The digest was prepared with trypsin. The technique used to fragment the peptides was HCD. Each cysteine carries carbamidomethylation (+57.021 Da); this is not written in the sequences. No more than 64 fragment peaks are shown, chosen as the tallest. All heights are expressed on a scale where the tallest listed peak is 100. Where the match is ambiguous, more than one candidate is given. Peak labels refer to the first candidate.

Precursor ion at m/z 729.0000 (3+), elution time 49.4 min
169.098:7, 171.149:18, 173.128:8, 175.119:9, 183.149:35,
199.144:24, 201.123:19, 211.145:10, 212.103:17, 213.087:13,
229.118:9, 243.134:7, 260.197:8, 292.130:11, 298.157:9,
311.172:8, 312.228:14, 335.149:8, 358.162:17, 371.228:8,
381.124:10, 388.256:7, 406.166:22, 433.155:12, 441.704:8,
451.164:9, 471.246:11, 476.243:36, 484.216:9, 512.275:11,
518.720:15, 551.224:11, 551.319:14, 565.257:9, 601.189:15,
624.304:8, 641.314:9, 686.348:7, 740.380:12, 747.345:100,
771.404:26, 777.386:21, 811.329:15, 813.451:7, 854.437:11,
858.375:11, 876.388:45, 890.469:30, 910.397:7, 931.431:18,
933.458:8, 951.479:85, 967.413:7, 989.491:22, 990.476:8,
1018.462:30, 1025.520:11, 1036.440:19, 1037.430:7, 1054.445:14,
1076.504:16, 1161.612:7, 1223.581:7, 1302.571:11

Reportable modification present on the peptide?
No.

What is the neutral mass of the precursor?
By the relation M = (m/z − 1.00728) × 3, M is 2183.978 Da.

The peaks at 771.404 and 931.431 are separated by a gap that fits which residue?
They sit 160.027 apart, and that matches cysteine (C) with carbamidomethylation (residue mass 160.031).

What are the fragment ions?
183.15 = a2, 211.15 = b2, 260.20 = y2, 371.23 = y3-NH3, 381.12 = internal-CGY, 388.26 = y3, 406.17 = b7(2+), 484.22 = b9(2+), 518.72 = b10-H2O(2+), 551.32 = y4, 565.26 = b5, 771.40 = y6, 811.33 = b7, 910.40 = b8, 931.43 = y7, 967.41 = b9, 1018.46 = y8, 1036.44 = b10-H2O, 1054.45 = b10

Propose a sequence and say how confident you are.
PIGCHMDVGSLSCGYYQIK 99%

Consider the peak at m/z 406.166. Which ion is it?
m/z 406.166 is assigned as b7(2+), that is, the first 7 residues (PIGCHMD), charge 2+.

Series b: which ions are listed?
b2, b5, b7, b8, b9 and b10.